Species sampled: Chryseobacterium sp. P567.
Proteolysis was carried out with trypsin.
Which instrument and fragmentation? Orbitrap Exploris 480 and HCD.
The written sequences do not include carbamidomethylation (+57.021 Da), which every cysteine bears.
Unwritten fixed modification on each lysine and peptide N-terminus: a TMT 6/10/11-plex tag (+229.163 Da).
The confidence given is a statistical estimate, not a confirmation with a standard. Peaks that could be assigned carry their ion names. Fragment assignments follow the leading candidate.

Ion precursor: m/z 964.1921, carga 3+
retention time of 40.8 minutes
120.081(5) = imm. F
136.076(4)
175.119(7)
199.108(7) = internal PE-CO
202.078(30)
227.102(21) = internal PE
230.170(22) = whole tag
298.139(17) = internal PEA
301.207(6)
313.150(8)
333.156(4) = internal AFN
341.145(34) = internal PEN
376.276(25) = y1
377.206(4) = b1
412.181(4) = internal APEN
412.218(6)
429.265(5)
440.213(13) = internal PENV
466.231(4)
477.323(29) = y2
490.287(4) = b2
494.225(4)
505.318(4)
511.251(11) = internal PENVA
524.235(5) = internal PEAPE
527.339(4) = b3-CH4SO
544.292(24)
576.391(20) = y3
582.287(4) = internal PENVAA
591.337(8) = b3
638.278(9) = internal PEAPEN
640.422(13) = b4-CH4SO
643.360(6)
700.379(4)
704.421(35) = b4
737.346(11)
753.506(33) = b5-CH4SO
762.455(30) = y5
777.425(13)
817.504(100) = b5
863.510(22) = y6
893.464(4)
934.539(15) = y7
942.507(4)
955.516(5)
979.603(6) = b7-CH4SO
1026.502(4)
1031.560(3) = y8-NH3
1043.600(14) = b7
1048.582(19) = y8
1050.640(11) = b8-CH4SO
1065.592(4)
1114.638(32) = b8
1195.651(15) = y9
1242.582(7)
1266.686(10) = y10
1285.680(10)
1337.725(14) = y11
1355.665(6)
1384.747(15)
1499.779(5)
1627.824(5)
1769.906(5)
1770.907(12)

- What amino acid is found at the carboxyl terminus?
  Lysine (K).

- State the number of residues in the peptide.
  23 residues in total.

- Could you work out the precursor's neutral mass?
  2889.554 Da, obtained as 3 × (m/z − 1.00728).

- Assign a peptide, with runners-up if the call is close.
  M[+15.9949]ITIIPEAPENVAAFNATGEVTK (high, 99%)

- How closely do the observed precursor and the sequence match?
  Computed m/z 964.1927, giving -0.6 ppm error.

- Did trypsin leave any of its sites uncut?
  No missed cleavages.